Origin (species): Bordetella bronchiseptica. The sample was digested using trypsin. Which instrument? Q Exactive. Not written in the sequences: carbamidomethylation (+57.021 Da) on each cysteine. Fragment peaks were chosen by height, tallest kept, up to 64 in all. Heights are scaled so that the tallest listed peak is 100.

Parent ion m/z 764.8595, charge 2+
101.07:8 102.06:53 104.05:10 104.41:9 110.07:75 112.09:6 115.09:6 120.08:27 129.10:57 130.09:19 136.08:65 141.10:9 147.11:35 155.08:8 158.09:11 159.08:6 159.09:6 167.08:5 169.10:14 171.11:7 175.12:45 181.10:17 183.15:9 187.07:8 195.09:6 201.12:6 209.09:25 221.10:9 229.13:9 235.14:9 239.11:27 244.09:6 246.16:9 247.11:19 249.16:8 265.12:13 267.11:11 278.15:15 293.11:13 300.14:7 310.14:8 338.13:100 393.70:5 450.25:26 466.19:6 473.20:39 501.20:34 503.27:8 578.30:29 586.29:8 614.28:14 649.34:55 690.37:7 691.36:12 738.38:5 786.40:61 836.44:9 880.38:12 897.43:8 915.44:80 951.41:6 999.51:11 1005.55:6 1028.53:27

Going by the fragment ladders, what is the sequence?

Charge 2+ and m/z 764.8595 put the neutral mass of the precursor at 1527.704 Da.

y series (read from the C-terminus; start 19.018, water plus a proton):
y1 175.12: +156.10 = R
y2 246.16: +71.04 = A
y4 450.25: +204.09 = perhaps F + G (order unknown)
y5 578.30: +128.05 = Q
y6 649.34: +71.04 = A
y7 786.40: +137.06 = H
y8 915.44: +129.04 = E
y9 1028.53: +113.09 = L/I
From the final y ion to the whole peptide (MH+): 500.18 = a gap, left open

b ladder, starting at 1.007 for a proton, read from the N-terminus:
b2 209.09: +208.08 = perhaps A + H (order unknown)
b3 338.13: +129.04 = E
b4 501.20: +163.07 = Y
b5 614.28: +113.08 = L/I
b7 880.38: +266.10 = perhaps E + H (order unknown)
b8 951.41: +71.03 = A

That gives {208.08}EYLEHAQ{204.09}AR; these steps do not settle the rest. Read L as L or I.

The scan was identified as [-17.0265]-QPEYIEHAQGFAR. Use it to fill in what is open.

- [-17.0265]-QP: calculated 208.085, observed 208.08
- GF: calculated 204.090, observed 204.09
The whole peptide comes to 1527.711 Da, against 1527.704 measured.

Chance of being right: 99%
Identified fragments:
mz,ion
175.12,y1
246.16,y2
450.25,y4
578.30,y5
649.34,y6
786.40,y7
393.70,y7 2+
915.44,y8
1028.53,y9
209.09,b2
338.13,b3
501.20,b4
614.28,b5
880.38,b7
951.41,b8
158.09,y1-NH3
229.13,y2-NH3
897.43,y8-H2O
181.10,a2
310.14,a3
473.20,a4
586.29,a5
239.11,internal EH-CO
265.12,internal EY-CO
267.11,internal EH
293.11,internal EY
101.07,imm(Q)
102.06,imm(E)
110.07,imm(H)
112.09,imm(R-NH3)
120.08,imm(F)
136.08,imm(Y)